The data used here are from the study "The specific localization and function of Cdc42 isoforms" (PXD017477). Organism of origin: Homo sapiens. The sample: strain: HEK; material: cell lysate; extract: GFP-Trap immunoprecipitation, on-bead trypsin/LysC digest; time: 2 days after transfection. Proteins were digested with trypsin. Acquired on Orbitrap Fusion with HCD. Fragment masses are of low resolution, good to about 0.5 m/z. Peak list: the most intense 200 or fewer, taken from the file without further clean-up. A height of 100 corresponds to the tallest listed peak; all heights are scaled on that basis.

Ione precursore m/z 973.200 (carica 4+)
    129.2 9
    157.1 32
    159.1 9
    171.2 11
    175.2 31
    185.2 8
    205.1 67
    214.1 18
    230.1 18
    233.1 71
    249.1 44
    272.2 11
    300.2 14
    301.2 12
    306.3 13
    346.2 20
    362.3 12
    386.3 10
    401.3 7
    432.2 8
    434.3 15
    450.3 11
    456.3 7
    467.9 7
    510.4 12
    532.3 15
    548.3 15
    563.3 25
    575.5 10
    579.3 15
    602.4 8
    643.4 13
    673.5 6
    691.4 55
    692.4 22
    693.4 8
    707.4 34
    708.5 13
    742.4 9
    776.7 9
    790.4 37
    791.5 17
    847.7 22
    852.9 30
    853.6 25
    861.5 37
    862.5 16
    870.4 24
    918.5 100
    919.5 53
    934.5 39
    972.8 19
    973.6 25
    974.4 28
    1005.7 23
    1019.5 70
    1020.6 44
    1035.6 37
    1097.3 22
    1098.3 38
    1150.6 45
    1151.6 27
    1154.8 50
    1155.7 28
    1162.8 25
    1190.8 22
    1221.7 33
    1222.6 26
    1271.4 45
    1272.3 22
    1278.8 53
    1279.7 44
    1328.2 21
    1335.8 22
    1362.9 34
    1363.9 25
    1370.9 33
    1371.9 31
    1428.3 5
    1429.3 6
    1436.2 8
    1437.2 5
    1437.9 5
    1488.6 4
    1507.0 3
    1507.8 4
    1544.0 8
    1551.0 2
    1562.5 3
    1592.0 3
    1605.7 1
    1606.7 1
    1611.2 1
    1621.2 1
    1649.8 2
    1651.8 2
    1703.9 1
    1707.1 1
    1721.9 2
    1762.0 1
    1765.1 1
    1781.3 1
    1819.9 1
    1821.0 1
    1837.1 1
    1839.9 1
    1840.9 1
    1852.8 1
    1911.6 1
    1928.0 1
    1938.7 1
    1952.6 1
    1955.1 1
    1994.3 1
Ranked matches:
#1 TM[+15.9949]IGEPMNFVHLTHIGSGEMGAGDGLAMTGAVQEQMR, uncertain, 45%
#2 TMIGEPM[+15.9949]NFVHLTHIGSGEMGAGDGLAMTGAVQEQMR, outside chance, 25%
#3 TMIGEPMNFVHLTHIGSGEM[+15.9949]GAGDGLAMTGAVQEQMR, outside chance, 25%
Protein: CDC42 small effector protein 1 (CDC42SE1, Q9NRR8); Organism: Homo sapiens; Observed mass: 3888.771 Da
Peak labels under the best match:
918.5 → y8
1019.5 → y9
691.4 → y5
1278.8 → b25^2
919.5 → y8+i
1150.6 → y10
249.1 → b2
1020.6 → y9+i
790.4 → y6
861.5 → y7
1221.7 → y11
1370.9 → b27^2
157.1 → y1-H2O
175.2 → y1
852.9 → b25^3
1151.6 → y10+i
1222.6 → y11+i
563.3 → y4
692.4 → y5+i
346.2 → y5^2
791.5 → y6+i
862.5 → y7+i
548.3 → b5
434.3 → y3
306.3 → y2
510.4 → y9^2
362.3 → b3
776.7 → b22^3
1436.2 → b28^2
602.4 → y11-H2O^2
401.3 → b4-H2O
673.5 → y5-H2O
1488.6 → y14-H2O
1551.0 → b31^2